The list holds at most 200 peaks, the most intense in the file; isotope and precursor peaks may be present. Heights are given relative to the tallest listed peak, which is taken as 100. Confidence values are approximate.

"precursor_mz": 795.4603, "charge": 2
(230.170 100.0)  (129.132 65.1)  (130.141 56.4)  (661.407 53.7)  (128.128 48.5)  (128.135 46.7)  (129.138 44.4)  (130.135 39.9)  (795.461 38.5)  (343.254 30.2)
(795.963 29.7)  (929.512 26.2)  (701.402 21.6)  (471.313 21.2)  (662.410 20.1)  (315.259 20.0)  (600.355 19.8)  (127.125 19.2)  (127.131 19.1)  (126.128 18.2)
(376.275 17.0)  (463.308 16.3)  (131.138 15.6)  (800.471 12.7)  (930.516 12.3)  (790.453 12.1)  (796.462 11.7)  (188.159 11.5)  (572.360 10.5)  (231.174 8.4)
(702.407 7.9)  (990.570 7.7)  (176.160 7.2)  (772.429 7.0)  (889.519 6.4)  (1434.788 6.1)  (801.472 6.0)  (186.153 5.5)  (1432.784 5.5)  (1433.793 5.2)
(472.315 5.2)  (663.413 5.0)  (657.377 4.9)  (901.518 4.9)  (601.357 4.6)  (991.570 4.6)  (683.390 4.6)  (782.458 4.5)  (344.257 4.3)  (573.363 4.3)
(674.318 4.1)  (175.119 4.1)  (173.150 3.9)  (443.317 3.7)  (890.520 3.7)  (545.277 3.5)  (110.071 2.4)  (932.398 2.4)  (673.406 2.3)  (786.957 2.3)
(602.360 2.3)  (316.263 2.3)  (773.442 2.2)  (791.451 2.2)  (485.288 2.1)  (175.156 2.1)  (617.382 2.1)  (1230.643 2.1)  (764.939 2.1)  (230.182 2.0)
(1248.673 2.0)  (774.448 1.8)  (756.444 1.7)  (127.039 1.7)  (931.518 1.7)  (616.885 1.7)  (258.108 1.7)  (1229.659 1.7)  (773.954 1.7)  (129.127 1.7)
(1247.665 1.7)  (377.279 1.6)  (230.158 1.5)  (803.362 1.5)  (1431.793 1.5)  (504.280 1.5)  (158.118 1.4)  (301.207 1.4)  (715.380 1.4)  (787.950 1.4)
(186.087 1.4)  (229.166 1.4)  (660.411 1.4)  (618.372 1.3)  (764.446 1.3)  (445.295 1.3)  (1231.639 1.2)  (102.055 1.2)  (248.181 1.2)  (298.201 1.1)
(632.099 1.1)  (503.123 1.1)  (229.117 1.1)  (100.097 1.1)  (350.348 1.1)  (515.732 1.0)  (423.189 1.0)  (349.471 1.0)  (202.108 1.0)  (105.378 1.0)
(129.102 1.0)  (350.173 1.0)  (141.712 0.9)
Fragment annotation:
- Imm-E, 102.055
- reporter, 126.128
- reporter, 127.125
- reporter, 127.131
- reporter, 128.128
- reporter, 128.135
- reporter, 129.127
- reporter, 129.132
- reporter, 129.138
- reporter, 130.135
- reporter, 130.141
- reporter, 131.138
- VE internal, 229.117
- cleaved tag, 230.170
- cleaved tag+i, 231.174
- QE internal, 258.108
- a1, 315.259
- a1+i, 316.263
- b1, 343.254
- b1+i, 344.257
- y1, 376.275
- y1+i, 377.279
- a2, 443.317
- y2-H2O, 445.295
- y2, 463.308
- b2, 471.313
- b2+i, 472.315
- a3, 572.360
- a3+i, 573.363
- b3, 600.355
- b3+i, 601.357
- b3+2i, 602.360
- y4, 661.407
- y4+i, 662.410
- y4+2i, 663.413
- a4, 673.406
- b4-H2O, 683.390
- b4, 701.402
- b4+i, 702.407
- b5-H2O, 782.458
- y5, 790.453
- y5+i, 791.451
- p(2+), 795.461
- p(2+)+i, 795.963
- p(2+)+2i, 796.462
- b5, 800.471
- b5+i, 801.472
- y6, 889.519
- y6+i, 890.520
- a6, 901.518
- b6, 929.512
- b6+i, 930.516
- b6+2i, 931.518
- y7, 990.570
- y7+i, 991.570
- y9-H2O, 1229.659
- y9-NH3, 1230.643
- y9-NH3+i, 1231.639
- y9, 1247.665
- y9+i, 1248.673
Candidates:
* [+229.1629]-LQETVEPTSK[+229.1629]	confident
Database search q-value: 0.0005; Source protein: Nuclear autoantigenic sperm protein (Nasp, Q99MD9); Protein's organism: Mus musculus; Precursor neutral mass: 1588.906 Da; Order taken from the database: P7-T8

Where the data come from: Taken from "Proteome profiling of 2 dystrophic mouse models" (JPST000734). Source species: Mus musculus. Conditions of this sample: strain: C57BL/6 background; material: tibialis anterior muscle; health: mixed: healthy and Duchenne muscular dystrophy models; multiplexed genotypes: wild type, mdx, mdx52 (3 mice each); fraction: IEF fraction 52. Proteins were subjected to digestion with trypsin. The measurements used Q Exactive as the mass spectrometer and HCD for fragmentation.